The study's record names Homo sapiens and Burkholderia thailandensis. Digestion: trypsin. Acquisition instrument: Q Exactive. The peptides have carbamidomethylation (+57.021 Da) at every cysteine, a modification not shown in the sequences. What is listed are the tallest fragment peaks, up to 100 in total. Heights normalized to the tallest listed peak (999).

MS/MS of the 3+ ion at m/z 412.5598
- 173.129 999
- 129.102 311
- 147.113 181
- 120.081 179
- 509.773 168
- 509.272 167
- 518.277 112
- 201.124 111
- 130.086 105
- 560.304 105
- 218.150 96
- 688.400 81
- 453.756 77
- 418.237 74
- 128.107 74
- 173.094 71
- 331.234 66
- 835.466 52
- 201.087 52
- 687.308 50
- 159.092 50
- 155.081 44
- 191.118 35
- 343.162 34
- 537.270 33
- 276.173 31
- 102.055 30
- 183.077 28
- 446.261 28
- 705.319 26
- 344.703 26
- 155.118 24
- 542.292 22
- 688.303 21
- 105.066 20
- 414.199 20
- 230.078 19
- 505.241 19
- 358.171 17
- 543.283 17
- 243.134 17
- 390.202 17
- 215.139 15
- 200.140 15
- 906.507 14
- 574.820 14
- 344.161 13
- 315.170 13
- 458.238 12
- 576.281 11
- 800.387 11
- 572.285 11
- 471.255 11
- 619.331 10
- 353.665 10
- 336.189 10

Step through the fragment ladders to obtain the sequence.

Charge 3+ and m/z 412.5598 put the neutral mass of the precursor at 1234.658 Da.

Here is the y series, read from the C-terminus and starting from water plus a proton (19.018):
y1 147.113: +128.095 = K
y2 218.150: +71.037 = A
y3 331.234: +113.084 = L/I
y4 446.261: +115.027 = D
y5 560.304: +114.043 = N
y6 688.400: +128.096 = K
y7 835.466: +147.066 = F
y8 906.507: +71.041 = A
Remaining mass between the last y ion and MH+: 329.16 = residues not identified by this step

Reading, N- to C-terminus: [gap 329.16]AFKNDLAK (unresolved stretches are given as masses). Leu and Ile weigh the same, so both are written L.

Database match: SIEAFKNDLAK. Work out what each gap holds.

SIE accounts for the 329.16 gap (calc. 329.159).
Whole peptide: calculated 1234.656 Da, measured 1234.658.

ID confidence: 0.99
Ions assigned: 173.129 = a2 | 129.102 = y1-H2O | 147.113 = y1 | 120.081 = imm F | 509.773 = y9-H2O^2 M+1 | 509.272 = y9-H2O^2 | 518.277 = y9^2 | 201.124 = b2 | 130.086 = y1-NH3 | 560.304 = y5 | 218.150 = y2 | 688.400 = y6 | 453.756 = y8^2 | 418.237 = y7^2 | 173.094 = internal-EA-CO | 331.234 = y3 | 835.466 = y7 | 201.087 = internal-EA | 343.162 = internal-NDL | 276.173 = internal-FK | 102.055 = imm E | 183.077 = internal-EA-H2O | 446.261 = y4 | 344.703 = y6^2 | 542.292 = y5-H2O | 414.199 = internal-NDLA | 230.078 = internal-ND | 505.241 = internal-FKND | 358.171 = internal-KND | 543.283 = y5-NH3 | 243.134 = internal-IE | 215.139 = internal-IE-CO | 200.140 = y2-H2O | 906.507 = y8 | 574.820 = y10^2 | 471.255 = internal-KNDL | 336.189 = y6-NH3^2